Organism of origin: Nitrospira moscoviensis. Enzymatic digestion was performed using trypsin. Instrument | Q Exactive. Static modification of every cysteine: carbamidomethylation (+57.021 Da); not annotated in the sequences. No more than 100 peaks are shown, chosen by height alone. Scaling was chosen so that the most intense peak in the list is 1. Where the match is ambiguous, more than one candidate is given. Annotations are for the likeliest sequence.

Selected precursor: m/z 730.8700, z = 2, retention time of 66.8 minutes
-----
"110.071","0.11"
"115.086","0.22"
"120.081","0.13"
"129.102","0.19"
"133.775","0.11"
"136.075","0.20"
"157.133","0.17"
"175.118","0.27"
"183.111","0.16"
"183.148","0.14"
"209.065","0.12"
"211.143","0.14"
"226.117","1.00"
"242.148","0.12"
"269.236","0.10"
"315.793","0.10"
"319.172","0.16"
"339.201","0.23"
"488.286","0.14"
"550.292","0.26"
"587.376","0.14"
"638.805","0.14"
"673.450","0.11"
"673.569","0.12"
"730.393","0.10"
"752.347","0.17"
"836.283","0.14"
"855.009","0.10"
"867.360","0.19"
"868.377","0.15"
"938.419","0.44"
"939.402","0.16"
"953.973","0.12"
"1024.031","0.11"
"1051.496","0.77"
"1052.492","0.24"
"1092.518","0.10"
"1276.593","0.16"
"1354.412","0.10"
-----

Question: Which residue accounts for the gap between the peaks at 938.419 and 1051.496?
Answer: The spacing of 113.077 matches leucine or isoleucine (L/I), whose residue mass is 113.084.

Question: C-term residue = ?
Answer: Arginine (R).

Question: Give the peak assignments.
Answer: y1 (175.118) | y4 (550.292) | y6 (752.347) | y8 (938.419) | y9 (1051.496) | y11 (1276.593) | y11++ (638.805) | a2 (157.133) | int IPQ (339.201) | imm F (120.081) | y9 iso1 (1052.492)

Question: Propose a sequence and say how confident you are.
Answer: AIPQLADSDEVFR, probability 0.99

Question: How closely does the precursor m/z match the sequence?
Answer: The mass error is -3.6 ppm, as the calculated m/z is 730.8726.

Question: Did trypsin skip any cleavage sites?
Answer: None.

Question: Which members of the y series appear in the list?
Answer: y1, y4, y6, y8, y9 and y11.